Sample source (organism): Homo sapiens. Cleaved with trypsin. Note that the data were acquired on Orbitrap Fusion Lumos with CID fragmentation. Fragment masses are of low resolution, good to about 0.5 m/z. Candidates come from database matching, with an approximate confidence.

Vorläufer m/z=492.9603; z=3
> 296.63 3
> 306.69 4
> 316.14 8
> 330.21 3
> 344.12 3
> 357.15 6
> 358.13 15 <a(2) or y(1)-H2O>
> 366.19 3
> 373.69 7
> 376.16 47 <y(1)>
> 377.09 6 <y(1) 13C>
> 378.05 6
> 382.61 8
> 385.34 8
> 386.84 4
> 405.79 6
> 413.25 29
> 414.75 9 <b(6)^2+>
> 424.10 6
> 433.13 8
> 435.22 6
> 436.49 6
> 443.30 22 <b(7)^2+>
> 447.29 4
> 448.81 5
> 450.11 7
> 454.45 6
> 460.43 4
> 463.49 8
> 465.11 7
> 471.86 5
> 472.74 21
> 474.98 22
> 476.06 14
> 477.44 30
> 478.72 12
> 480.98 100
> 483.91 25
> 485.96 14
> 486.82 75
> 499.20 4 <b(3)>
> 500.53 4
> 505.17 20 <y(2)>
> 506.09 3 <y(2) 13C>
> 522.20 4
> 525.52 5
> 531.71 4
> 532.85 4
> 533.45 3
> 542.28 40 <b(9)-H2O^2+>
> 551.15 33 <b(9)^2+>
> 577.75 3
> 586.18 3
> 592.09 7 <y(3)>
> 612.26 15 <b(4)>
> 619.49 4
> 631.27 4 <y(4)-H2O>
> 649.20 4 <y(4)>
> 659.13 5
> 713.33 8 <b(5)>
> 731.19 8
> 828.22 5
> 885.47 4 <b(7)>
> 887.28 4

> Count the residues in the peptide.
The peptide is 10 residues long.

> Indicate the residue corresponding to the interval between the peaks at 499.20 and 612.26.
The gap comes to 113.06. The residue that fits is leucine or isoleucine (L/I), residue mass 113.08.

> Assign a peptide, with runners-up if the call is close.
{"(+229.16)-GVLLTDGSEK(+229.16)": "secure, 99%"}

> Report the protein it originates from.
SWI/SNF-related matrix-associated actin-dependent regulator of chromatin subfamily A member 4 (SMARCA4, P51532), residues 1015 to 1024.

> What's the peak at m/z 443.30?
That peak, m/z 443.30, is b(7)^2+: the first 7 residues (GVLLTDG), charge 2+.